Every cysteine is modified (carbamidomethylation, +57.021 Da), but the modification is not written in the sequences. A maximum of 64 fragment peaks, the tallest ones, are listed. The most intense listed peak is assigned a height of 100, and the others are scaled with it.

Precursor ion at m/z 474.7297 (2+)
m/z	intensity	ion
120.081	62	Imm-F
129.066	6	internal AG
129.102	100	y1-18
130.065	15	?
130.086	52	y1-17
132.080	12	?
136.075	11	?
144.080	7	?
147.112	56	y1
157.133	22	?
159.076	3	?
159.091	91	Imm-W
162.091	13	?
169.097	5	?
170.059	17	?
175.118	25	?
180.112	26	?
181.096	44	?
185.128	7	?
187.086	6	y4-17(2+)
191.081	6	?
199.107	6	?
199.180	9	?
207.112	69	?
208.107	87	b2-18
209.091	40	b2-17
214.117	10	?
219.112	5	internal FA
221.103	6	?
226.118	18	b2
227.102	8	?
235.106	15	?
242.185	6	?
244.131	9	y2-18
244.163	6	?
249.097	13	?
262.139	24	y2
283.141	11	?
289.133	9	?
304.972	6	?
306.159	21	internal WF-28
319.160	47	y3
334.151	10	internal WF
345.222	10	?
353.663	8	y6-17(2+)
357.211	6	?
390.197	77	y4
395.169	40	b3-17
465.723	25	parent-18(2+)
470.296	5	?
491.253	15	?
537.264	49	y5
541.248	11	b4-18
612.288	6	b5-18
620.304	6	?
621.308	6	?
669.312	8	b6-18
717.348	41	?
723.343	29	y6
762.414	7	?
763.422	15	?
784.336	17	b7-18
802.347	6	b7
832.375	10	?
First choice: QPWFAGDK 0.99
Formula: C45H61N11O12; Bond coverage: 6 of 7; Protein: Glutathione S-transferase Mu 6 (Gstm6, O35660); Species: Mus musculus; Neutral mass: 947.445 Da; Order taken from the database: Q1-P2

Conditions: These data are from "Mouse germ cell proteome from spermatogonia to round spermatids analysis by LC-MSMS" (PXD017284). Sample from Mus musculus. Digestion: trypsin. MS2 spectra: HCD, acquired on Q Exactive HF.